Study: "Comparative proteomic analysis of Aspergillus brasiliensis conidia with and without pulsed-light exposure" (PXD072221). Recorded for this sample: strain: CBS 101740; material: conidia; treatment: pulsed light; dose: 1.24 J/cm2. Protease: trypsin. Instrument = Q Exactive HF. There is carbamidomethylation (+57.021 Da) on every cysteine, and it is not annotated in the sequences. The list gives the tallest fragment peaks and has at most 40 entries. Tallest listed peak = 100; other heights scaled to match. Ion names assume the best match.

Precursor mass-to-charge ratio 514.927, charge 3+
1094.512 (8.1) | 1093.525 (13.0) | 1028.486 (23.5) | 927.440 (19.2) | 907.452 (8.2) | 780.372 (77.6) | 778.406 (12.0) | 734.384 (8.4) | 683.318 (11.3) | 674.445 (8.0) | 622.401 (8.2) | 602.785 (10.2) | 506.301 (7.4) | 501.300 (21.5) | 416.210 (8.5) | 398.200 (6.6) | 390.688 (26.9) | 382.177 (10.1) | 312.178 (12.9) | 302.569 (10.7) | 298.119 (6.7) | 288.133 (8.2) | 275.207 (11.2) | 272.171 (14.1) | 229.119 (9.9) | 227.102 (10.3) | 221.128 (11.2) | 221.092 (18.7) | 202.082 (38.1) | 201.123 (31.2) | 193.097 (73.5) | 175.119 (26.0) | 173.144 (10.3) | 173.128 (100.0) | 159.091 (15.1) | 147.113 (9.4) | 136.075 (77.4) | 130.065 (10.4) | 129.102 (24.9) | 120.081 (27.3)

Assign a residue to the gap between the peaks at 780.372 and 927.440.
Delta = 147.068; match: phenylalanine (F) (residue mass 147.068).

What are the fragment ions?
175.119: y_1 +R, 312.178: y_2 +H, 683.318: y_5 +NQE, 780.372: y_6 +P, 390.688: y_6++, 927.440: y_7 +F, 1028.486: y_8 +T, 201.123: b_2 +SL, 382.177: y_6-NH3++, 173.128: a_2, 202.082: SN internal, 416.210: SNIT internal, 120.081: Imm-F

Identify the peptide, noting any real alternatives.
1. SLSNITFPNQEHR: confident, 99%

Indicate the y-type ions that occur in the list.
y1, y2, y5, y6, y7 and y8.

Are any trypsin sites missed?
Count: 0.